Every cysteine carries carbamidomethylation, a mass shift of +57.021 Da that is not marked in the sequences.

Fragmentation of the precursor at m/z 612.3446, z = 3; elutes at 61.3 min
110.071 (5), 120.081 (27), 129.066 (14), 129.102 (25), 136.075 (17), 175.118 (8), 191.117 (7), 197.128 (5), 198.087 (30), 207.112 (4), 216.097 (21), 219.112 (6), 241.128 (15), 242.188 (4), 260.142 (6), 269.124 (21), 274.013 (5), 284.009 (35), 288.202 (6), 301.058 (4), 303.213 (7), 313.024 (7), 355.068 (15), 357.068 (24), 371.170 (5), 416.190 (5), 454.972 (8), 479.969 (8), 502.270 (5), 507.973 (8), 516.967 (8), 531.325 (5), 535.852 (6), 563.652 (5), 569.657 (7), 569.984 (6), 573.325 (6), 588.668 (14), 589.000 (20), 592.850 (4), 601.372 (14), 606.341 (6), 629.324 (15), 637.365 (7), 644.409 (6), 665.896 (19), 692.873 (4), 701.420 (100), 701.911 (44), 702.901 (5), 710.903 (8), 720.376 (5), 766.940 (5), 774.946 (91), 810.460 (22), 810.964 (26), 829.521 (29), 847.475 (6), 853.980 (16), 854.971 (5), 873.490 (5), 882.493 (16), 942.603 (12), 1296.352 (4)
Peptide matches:
1. AGSAFAEMKIKGLLDRK - confident
Modified residues: none
Molecular formula: C81H139N23O23S
Monoisotopic mass: 1834.0135 Da
Explained intensity: 61%
Protein's organism: Homo sapiens
Observed mass: 1834.012 Da
Matched peaks:
303.213 y2
531.325 y4
644.409 y5
701.420 y6
829.521 y7
942.603 y8
535.852 y9^2
601.372 y10^2
665.896 y11^2
774.946 y13^2
810.460 y14^2
853.980 y15^2
569.657 y15^3
882.493 y16^2
129.066 b2
216.097 b3
129.102 y1-H2O
873.490 y16-H2O^2
198.087 b3-H2O
269.124 b4-H2O
416.190 b5-H2O
606.341 p-H2O^3
191.117 internal AF-CO
219.112 internal AF
260.142 internal MK
502.270 internal EMKI
120.081 imm F
810.964 y14^2 M+1

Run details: Organism of origin: Homo sapiens. Fragmentation was done with HCD.